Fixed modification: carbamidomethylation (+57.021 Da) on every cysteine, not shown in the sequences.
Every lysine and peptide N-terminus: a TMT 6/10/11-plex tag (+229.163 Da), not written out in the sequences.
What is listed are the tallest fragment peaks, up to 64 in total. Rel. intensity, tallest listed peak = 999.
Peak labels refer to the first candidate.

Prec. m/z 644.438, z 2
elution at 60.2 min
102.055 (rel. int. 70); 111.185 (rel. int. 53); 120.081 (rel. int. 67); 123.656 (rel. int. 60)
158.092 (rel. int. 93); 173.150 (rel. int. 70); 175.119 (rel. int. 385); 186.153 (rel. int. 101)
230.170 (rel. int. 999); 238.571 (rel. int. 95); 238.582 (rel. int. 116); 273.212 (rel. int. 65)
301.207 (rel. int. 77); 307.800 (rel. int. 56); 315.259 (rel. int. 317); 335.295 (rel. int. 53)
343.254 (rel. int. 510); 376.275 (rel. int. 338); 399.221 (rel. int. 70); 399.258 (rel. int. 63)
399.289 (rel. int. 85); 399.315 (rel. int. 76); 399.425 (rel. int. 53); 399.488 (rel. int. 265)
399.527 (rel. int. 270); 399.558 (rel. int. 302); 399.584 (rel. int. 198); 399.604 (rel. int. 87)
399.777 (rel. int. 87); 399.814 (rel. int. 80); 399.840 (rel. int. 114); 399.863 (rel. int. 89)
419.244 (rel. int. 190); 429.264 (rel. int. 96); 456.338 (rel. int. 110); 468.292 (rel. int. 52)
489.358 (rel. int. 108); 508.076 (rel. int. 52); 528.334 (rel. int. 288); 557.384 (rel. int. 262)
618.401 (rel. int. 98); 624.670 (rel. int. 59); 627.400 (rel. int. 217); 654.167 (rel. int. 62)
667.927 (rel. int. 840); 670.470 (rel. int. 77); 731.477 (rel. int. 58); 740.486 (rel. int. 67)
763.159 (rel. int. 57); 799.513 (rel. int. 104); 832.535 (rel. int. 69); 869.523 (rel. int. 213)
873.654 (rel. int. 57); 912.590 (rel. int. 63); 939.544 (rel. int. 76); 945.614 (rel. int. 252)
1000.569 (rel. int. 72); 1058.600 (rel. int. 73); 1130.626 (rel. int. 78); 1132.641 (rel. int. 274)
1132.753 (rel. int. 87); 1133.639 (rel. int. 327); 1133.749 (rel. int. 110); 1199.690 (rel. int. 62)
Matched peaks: 376.275 y1 | 489.358 y2 | 618.401 y3 | 731.477 y4 | 832.535 y5 | 945.614 y6 | 343.254 b1 | 456.338 b2 | 557.384 b3 | 670.470 b4 | 799.513 b5 | 912.590 b6 | 315.259 a1 | 102.055 Imm-E | 230.170 whole tag
Top hit: ILTIEIK
Match confidence: 99%
Calculated monoisotopic mass: 1286.8579 Da
Matched intensity: 34%
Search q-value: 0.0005
Neutral mass: 1286.861 Da

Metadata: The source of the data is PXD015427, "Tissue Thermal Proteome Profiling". The sample was taken from Rattus norvegicus. Enzyme used for proteolysis: trypsin. Fragment spectra were generated by HCD and measured on Q Exactive.